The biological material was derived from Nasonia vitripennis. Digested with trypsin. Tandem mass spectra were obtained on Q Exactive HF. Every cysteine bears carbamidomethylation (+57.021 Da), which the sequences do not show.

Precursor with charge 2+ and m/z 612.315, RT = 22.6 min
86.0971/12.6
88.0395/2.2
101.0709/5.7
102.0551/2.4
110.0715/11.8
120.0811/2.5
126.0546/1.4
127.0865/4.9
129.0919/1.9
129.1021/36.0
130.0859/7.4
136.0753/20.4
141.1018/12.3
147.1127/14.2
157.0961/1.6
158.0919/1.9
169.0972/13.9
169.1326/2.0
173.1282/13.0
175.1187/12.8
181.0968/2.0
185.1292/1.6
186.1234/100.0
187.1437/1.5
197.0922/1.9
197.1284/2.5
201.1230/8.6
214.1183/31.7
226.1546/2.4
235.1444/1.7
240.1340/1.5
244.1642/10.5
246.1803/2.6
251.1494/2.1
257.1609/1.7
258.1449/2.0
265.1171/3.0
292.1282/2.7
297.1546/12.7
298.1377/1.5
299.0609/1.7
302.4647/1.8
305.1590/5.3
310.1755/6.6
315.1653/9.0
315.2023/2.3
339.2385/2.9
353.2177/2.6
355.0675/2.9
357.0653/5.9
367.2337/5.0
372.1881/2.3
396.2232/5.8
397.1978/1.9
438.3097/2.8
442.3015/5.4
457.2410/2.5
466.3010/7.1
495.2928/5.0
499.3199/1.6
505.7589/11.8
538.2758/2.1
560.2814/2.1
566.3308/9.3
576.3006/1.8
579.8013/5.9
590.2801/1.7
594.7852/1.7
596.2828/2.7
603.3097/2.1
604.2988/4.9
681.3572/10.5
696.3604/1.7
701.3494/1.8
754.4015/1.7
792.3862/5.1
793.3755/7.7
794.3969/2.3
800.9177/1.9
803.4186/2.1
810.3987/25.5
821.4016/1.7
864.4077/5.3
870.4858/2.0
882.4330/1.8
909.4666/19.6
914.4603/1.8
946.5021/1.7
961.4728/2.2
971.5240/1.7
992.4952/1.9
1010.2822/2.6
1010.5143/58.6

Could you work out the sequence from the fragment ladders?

Precursor m/z = 612.315, charge = 2+, neutral mass = 1222.615 Da.

y ladder as read from the C-terminus, with water plus a proton (19.018) as the base:
y1 147.1127: +128.0949 = K
y2 310.1755: +163.0628 = Y
y4 495.2928: +185.1173 = perhaps G + K (order unknown)
y5 566.3308: +71.0380 = A
y6 681.3572: +115.0264 = D
y7 810.3987: +129.0415 = E
y8 909.4666: +99.0679 = V
y9 1010.5143: +101.0477 = T
Going from the last y ion to the whole peptide (MH+): 213.11 = perhaps G + R, or N + V (order unknown)

b ladder, starting at 1.007 for a proton, read from the N-terminus:
b2 214.1183: +213.1110 = perhaps G + R, or N + V (order unknown)
b3 315.1653: +101.0470 = T
b 914.4603: +599.2950 = residues not identified by this step
Last b ion to MH+ minus water: 291.15 = perhaps K + Y (order unknown)

From these steps alone: {213.1110}TVEDA{185.1173}YK.

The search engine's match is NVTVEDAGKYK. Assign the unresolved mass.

213.1110: NV, 213.111 by calculation
185.1173: GK, 185.116 by calculation
Its calculated mass is 1222.619 Da, and the precursor gives 1222.615.

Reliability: 99%
What each peak is: Imm-D at 88.0395, Imm-E at 102.0551, y1-H2O at 129.1021, y1-NH3 at 130.0859, Imm-Y at 136.0753, y1 at 147.1127, internal VT-CO at 173.1282, a2 at 186.1234, b2-NH3 at 197.0922, internal VT at 201.1230, b2 at 214.1183, internal AGK at 257.1609, b3-H2O at 297.1546, b3-NH3 at 298.1377, y2 at 310.1755, b3 at 315.1653, internal DAGK at 372.1881, b4-H2O at 396.2232, y4 at 495.2928, y9(2+) at 505.7589, y5 at 566.3308, prec-H2O(2+) at 603.3097, y6 at 681.3572, y7-H2O at 792.3862, y7-NH3 at 793.3755, y7 at 810.3987, y8 at 909.4666, b9 at 914.4603, y9-H2O at 992.4952, y9 at 1010.5143